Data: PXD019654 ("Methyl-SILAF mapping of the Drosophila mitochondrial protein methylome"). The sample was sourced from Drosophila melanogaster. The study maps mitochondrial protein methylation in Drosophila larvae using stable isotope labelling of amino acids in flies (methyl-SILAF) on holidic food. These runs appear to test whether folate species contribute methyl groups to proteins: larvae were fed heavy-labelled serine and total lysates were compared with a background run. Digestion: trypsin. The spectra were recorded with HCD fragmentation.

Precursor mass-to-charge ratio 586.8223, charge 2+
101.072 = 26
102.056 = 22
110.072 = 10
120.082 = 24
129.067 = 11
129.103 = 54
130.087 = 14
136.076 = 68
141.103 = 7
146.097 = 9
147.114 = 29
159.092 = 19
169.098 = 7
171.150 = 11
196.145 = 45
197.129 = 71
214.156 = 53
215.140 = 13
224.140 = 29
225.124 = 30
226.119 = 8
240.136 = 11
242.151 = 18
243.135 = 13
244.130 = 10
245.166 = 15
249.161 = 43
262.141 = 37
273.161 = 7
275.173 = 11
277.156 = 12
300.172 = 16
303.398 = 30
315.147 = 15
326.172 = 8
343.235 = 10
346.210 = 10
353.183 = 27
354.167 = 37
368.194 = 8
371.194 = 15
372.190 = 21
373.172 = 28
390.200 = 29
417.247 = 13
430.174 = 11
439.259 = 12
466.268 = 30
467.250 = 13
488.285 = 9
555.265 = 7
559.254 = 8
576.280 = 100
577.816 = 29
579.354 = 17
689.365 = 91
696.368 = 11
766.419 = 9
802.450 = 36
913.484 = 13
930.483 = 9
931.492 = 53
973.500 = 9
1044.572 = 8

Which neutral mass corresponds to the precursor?
The calculation (m/z − 1.00728) × 2 returns 1171.630 Da.

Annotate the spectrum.
101.07 a1, 102.06 immonium E, 129.10 y1-H2O, 130.09 y1-NH3, 147.11 y1, 159.09 immonium W, 214.16 a2, 215.14 int(LE-CO), 224.14 b2-H2O, 225.12 b2-NH3, 242.15 b2, 243.14 int(LE), 244.13 y2-H2O, 262.14 y2, 300.17 int(IW), 315.15 int(WQ), 353.18 b3-H2O, 354.17 b3-NH3, 371.19 b3, 372.19 y3-H2O, 373.17 y3-NH3, 390.20 y3, 430.17 int(WQD), 466.27 b4-H2O, 467.25 b4-NH3, 559.25 y4-NH3, 576.28 y4, 577.82 prec-H2O++, 579.35 b5-H2O, 689.37 y5, 766.42 b6-NH3, 802.45 y6, 913.48 y7-H2O, 931.49 y7, 1044.57 y8

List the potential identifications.
QLEIIWQDK (confident)
Likely co-fragmented peptide: LYFDKYVLQPAAAGAK, 3+, precursor 585.66. Ions: 275.17 y3, 277.16 b2, 346.21 y4, 417.25 y5, 488.29 y6